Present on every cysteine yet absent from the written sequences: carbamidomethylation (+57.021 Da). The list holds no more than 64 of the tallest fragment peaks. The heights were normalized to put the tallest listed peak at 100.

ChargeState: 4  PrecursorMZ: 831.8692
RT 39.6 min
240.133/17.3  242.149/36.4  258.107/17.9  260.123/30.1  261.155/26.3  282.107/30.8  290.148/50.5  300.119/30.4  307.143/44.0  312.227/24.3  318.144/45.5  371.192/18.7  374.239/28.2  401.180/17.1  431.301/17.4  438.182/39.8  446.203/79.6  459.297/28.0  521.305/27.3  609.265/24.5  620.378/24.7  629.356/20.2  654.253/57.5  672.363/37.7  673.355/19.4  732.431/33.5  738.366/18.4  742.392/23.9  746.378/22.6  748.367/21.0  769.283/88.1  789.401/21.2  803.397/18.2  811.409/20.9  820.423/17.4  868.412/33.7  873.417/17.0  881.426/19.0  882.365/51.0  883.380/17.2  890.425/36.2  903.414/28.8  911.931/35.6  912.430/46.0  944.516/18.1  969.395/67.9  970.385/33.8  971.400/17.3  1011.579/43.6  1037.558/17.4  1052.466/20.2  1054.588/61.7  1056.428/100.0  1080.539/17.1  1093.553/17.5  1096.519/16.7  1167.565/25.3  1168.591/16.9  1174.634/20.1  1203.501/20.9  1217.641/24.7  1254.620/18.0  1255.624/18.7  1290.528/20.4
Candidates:
#1 LQEKPSHVRASQ[+0.9840]EEDSPDSFSSLDSEMCK	0.65
#2 LQEKPSHVR[+0.9840]ASQEEDSPDSFSSLDSEMCK	0.15
Species: Homo sapiens
Ion assignments, taking the likeliest candidate: y2 307.14, y3 438.18, y5 654.25, y6 769.28, y7 882.37, y8 969.40, y9 1056.43, y10 1203.50, y11 1290.53, b2 242.15, b3 371.19, b7 820.42, b13 2+ 746.38, b15 2+ 868.41, b16 2+ 911.93, b7-NH3 803.40, b16-NH3 2+ 903.41, internal-DSP-H2O 282.11, internal-DSP 300.12, b16 2+ 13C 912.43

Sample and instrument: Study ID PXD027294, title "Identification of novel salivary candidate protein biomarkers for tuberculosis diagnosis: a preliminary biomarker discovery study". Organism: Homo sapiens. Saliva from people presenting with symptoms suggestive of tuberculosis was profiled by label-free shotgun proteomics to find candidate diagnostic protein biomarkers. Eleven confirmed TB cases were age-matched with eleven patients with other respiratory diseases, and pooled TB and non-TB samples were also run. Sample conditions: material: saliva. Protease: trypsin. Fragmentation: HCD; instrument: Q Exactive.